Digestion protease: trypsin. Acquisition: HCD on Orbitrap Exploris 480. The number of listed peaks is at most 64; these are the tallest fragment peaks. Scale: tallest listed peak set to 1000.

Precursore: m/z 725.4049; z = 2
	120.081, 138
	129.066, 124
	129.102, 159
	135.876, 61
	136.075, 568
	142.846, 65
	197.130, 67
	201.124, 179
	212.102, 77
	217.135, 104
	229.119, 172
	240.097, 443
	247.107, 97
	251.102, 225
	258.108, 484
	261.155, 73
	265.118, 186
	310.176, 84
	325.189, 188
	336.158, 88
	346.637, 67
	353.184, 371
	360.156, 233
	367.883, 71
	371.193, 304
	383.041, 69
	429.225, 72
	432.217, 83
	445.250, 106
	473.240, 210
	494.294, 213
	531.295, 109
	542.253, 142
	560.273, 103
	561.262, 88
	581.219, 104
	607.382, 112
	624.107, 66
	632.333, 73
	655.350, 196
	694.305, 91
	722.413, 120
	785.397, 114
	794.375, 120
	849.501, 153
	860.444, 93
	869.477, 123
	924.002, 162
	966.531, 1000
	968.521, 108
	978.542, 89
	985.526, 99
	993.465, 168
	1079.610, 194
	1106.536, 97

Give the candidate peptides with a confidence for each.
EQLLPFDLSIFK (firm)

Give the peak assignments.
m/z 966.531: y8
m/z 258.108: b2
m/z 240.097: b2-H2O
m/z 353.184: b3-H2O
m/z 371.193: b3
m/z 360.156: int. PFD
m/z 494.294: y4
m/z 473.240: int. LPFD
m/z 1079.610: y9
m/z 129.102: y1-H2O
m/z 120.081: F immonium
m/z 869.477: y7
m/z 722.413: y6
m/z 607.382: y5
m/z 560.273: int. PFDLS

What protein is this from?
Nischarin (Nisch, Q4G017), residues 207 to 218.

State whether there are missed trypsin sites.
It has none.